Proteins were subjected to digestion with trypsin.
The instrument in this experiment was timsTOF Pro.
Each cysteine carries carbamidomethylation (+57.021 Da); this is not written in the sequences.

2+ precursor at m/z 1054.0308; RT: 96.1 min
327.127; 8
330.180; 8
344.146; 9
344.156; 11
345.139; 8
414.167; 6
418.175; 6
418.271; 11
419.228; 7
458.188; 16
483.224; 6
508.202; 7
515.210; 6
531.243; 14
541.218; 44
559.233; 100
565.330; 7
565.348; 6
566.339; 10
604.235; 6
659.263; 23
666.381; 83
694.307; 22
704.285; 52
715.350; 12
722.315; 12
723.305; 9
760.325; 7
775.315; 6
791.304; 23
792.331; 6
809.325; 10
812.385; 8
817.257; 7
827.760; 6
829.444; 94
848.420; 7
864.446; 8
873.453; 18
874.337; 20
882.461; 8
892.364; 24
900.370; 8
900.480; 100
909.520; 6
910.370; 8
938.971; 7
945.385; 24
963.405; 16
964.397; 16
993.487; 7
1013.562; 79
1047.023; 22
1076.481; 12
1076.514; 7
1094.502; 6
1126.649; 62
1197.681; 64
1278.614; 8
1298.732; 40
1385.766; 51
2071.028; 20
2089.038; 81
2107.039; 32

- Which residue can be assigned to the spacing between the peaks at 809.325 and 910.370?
  The spacing comes out at 101.045. That corresponds to threonine (T), residue mass 101.048.

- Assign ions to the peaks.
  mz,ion
418.271,y_4
565.330,y_5 +F
666.381,y_6 +T
829.444,y_7 +Y
900.480,y_8 +A
1013.562,y_9 +L
1126.649,y_10 +L
1197.681,y_11 +A
1298.732,y_12 +T
1385.766,y_13 +S
882.461,y_16(2+) +NTY
344.146,b_3 +DVE
458.188,b_4 +N
559.233,b_5 +T
809.325,b_7 +YS
910.370,b_8 +T
1094.502,b_10 +AL
1278.614,b_12 +LA
873.453,y_16-H2O(2+)
541.218,b_5-H2O
704.285,b_6-H2O
892.364,b_8-H2O
963.405,b_9-H2O
964.397,b_9-NH3
1076.481,b_10-H2O
531.243,a_5
327.127,int(ENT-H2O)
345.139,int(ENT)
419.228,int(FSLA)
483.224,int(AYTF)
508.202,int(ENTY)

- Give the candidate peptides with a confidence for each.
  DVENTYSTALLAYTFSLAK (firm)